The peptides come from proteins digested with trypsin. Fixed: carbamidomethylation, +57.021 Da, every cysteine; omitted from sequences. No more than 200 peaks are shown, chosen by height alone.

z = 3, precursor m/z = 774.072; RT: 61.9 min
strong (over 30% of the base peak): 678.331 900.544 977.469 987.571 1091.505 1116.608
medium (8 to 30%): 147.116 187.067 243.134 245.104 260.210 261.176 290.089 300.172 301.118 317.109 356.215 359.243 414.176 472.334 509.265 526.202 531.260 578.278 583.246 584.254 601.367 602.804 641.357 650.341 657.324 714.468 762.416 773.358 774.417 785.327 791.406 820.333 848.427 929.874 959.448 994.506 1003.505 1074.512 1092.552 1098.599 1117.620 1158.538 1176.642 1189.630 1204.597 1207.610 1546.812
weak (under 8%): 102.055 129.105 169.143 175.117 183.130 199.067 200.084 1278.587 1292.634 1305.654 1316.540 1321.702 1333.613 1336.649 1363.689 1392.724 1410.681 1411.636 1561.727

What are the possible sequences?
* KICEFLGENLESGELELVLK [confident]

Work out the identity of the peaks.
714.468 is y_6, 900.544 is y_8, 987.571 is y_9, 1116.608 is y_10, 531.260 is b_4, 678.331 is b_5, 791.406 is b_6, 848.427 is b_7, 977.469 is b_8, 1091.505 is b_9, 1204.597 is b_10, 602.804 is b_10++, 1333.613 is b_11, 1098.599 is y_10-H2O, 959.448 is b_8-H2O, 1074.512 is b_9-NH3, 243.134 is internal LE, 356.215 is internal LEL, 102.055 is immonium E, 1117.620 is y_10 isotope

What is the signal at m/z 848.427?
The ion at m/z 848.427 is b_7, corresponding to the first 7 residues (KICEFLG), charge 1+.

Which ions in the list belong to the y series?
y6, y8, y9 and y10.